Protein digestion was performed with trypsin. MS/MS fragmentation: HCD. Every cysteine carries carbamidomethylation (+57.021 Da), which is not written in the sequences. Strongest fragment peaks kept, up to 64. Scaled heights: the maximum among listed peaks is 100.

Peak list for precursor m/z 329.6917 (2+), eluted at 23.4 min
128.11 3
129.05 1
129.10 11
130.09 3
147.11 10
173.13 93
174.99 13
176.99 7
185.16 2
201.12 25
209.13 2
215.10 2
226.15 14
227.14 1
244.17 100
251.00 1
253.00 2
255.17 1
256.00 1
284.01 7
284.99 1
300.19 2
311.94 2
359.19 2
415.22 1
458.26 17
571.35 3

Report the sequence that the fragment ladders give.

The precursor sits at m/z 329.6917 with charge 2+, so the neutral mass is 657.369 Da.

Take water plus a proton (19.018) as the start and read the y series from the C-terminus:
y1 147.11: +128.09 = K
y2 244.17: +97.06 = P
y3 359.19: +115.02 = D
y4 458.26: +99.07 = V
y5 571.35: +113.09 = L/I
Going from the last y ion to the whole peptide (MH+): 87.03 = S

b ions: N-terminus first, starting mass one proton (1.007):
b2 201.12: +200.11 = maybe L/I + S, or T + V; order not shown
b3 300.19: +99.07 = V
b4 415.22: +115.03 = D
Taking water and the last b ion from MH+ leaves 225.15 = maybe K + P; order not shown

The peptide SLVDPK is the match, with a theoretical mass of 657.370 Da. These steps cannot tell L from I.

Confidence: strong, 90%
Other candidates: SIVDPK (very weak, 10%)
Fragment annotation under the best match: 244.17 (y2), 173.13 (a2), 201.12 (b2), 458.26 (y4), 226.15 (y2-H2O), 129.10 (y1-H2O), 147.11 (y1), 130.09 (y1-NH3), 571.35 (y5), 300.19 (b3), 359.19 (y3), 215.10 (int. VD), 227.14 (y2-NH3), 415.22 (b4)